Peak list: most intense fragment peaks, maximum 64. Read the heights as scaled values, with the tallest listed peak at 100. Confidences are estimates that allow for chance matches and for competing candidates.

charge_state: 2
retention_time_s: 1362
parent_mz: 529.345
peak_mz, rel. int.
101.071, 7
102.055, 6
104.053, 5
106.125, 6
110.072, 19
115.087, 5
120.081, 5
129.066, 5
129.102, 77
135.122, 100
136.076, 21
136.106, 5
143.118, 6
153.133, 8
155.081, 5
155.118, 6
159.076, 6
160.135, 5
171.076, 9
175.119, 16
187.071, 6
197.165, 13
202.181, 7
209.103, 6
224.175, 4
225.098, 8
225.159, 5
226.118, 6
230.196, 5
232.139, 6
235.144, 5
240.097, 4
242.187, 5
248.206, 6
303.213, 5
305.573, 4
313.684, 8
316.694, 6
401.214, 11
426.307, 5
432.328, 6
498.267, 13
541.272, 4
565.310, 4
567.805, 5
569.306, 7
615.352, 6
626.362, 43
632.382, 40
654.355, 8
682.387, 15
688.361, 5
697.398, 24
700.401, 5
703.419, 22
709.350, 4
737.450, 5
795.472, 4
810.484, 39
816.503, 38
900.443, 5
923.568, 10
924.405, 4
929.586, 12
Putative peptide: KLLAQFPLK - likely; else KLLSTAIRR - long shot
The fragments do not clearly separate these candidates.
Marked peaks, taking the likeliest candidate: y1-18 129.102, y5 632.382, y7 816.503, y6 703.419, y8 929.586, imm(Q) 101.071, y5^2 316.694, y5-17 615.352, b4 426.307, b2 242.187, imm(F) 120.081, b2-17 225.159, b2-18 224.175

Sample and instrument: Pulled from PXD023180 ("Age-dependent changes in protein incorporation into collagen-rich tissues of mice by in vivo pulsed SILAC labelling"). Species sampled: Mus musculus. Proteins were proteolysed with trypsin. Fragmentation technique: HCD.